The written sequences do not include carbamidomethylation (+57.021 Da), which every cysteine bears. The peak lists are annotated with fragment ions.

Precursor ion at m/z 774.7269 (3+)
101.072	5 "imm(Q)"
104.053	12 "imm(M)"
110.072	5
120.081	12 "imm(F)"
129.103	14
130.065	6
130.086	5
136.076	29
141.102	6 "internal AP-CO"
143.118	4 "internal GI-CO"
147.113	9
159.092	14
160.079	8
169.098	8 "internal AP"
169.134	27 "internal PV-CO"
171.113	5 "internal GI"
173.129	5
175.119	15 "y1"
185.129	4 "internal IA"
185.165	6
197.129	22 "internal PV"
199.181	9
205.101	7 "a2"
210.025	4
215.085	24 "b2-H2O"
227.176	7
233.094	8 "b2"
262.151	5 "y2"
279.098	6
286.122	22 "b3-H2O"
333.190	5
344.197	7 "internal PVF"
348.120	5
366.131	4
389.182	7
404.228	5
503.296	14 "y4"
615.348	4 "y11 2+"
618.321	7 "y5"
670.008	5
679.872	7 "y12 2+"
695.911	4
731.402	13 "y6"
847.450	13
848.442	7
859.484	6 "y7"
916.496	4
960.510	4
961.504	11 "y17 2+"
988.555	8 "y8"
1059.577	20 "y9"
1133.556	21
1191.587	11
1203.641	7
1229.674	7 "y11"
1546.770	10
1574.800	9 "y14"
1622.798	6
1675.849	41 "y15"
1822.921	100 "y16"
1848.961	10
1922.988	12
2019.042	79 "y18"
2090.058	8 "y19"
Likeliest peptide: MTAPVFTTDEGIAEKLDQLSR
Match probability: 0.99
Modifications: none
Error: +0.7 ppm
Intensity explained: 66%
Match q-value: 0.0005
Organism: Trypanosoma brucei
Order not shown by the fragments: M1-T2, T8-D9, G11-I12, Q18-L19

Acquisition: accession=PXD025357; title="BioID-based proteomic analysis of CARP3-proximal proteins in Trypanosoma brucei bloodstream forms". Source organism: Trypanosoma brucei. The sample: material: cells; time: bloodstream form. The digesting enzyme was trypsin. MS/MS acquired on Q Exactive. The peak lists were processed by MaxQuant, which moves fragments of known charge to their 1+ m/z.